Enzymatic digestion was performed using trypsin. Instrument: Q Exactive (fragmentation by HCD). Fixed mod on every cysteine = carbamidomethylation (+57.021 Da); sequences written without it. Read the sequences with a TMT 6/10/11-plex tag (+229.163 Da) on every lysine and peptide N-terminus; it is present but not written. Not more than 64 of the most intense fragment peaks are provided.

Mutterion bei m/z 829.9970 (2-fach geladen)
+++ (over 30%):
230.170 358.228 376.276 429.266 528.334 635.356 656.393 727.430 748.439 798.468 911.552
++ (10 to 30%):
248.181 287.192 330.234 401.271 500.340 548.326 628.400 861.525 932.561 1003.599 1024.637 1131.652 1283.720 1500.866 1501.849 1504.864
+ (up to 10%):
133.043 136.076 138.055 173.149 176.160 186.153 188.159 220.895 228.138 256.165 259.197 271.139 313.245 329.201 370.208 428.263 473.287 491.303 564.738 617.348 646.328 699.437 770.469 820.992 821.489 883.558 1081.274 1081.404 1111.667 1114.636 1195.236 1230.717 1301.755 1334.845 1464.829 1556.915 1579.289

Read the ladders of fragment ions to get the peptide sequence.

Charge 2+ and m/z 829.9970 put the neutral mass of the precursor at 1657.979 Da.

y ladder (C-terminus first), start = water + proton (19.018):
y1 376.276: +357.258 = K(+229.16)
y2 491.303: +115.027 = D
y3 548.326: +57.023 = G
y4 635.356: +87.030 = S
y5 748.439: +113.083 = L/I
y6 861.525: +113.086 = L/I
y7 932.561: +71.036 = A
y8 1003.599: +71.038 = A
y9 1131.652: +128.053 = Q
y10 1230.717: +99.065 = V
y11 1301.755: +71.038 = A
From the end of the y ladder to the whole peptide (MH+): 357.23 = a mass that would fit Q, or A + G, after taking off the terminal +229.16

b series, reading in from the N-terminus, initial value a proton (1.007):
b1 287.192: +286.185 = G with the terminal +229.16
b2 358.228: +71.036 = A
b3 429.266: +71.038 = A
b4 528.334: +99.068 = V
b5 656.393: +128.059 = Q
b6 727.430: +71.037 = A
b7 798.468: +71.038 = A
b8 911.552: +113.084 = L/I
b9 1024.637: +113.085 = L/I
b10 1111.667: +87.030 = S
b12 1283.720: +172.053 = a mass that would fit D + G
Gap between the last b ion and the whole peptide (MH+, less water): 357.26 = K(+229.16)

The peptide matched here is GAAVQAAILSGDK; its mass is calculated as 1657.977 Da. Telling L from I takes more than these masses.

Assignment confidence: very high
What each peak is:
y1: 376.276
cleaved tag: 230.170
b3: 429.266
b7: 798.468
b5: 656.393
b4: 528.334
b6: 727.430
y4: 635.356
y5: 748.439
b2: 358.228
b8: 911.552
y3: 548.326
b1: 287.192
y6: 861.525
a2: 330.234
y8: 1003.599
y9: 1131.652
a5: 628.400
y7: 932.561
a4: 500.340
b9: 1024.637
b12: 1283.720
a3: 401.271
y10: 1230.717
y11: 1301.755
y2: 491.303
prec-NH3^2: 821.489
b10: 1111.667
y9-NH3: 1114.636
a8: 883.558
a1: 259.197
internal-QAA: 271.139
a6: 699.437
internal-AAVQ: 370.208
a7: 770.469
y4-H2O: 617.348
prec-H2O^2: 820.992
y2-H2O: 473.287
internal-AAI: 256.165